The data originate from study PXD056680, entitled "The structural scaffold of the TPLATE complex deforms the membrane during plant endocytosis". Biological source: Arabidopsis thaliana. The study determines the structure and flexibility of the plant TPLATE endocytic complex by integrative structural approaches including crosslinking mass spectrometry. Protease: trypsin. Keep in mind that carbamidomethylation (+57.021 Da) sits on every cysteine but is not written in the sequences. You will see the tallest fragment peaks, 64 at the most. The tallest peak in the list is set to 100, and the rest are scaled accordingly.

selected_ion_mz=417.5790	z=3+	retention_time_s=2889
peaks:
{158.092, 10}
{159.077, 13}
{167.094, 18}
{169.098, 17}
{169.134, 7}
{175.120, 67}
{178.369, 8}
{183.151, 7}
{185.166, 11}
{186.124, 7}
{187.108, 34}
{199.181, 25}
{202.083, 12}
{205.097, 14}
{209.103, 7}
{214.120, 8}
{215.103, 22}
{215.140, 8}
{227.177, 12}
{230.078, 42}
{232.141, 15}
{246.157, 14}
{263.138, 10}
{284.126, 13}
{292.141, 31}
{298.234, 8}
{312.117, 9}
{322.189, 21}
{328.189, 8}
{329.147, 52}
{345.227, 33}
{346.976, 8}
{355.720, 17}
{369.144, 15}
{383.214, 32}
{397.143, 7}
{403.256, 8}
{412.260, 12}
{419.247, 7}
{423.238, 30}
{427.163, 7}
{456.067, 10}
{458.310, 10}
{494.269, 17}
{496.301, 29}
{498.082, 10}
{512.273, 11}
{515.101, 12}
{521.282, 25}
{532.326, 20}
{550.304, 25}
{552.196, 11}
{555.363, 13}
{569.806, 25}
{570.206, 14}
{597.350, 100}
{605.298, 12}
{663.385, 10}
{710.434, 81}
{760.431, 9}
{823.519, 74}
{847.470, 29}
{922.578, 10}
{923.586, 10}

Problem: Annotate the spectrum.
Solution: y1 175.120 | y2 246.157 | y3 383.214 | y4 496.301 | y5 597.350 | y6 710.434 | y6++ 355.720 | y7 823.519 | y7++ 412.260 | y8 922.578 | b2 214.120 | b3 329.147 | y1-NH3 158.092 | y7-H2O++ 403.256 | b3-NH3 312.117 | a2 186.124 | DV-CO internal 187.108 | LL-CO internal 199.181 | ND-CO internal 202.083 | HA internal 209.103 | DV internal 215.103 | LT internal 215.140 | LL internal 227.177 | ND internal 230.078 | LHA internal 322.189 | DVL internal 328.189 | TLHA internal 423.238 | y8 isotope 923.586

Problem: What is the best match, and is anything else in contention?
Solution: VNDVLLTLHAR
P(correct): 0.99
Alternative assignments: none in contention

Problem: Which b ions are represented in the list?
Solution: b2 and b3.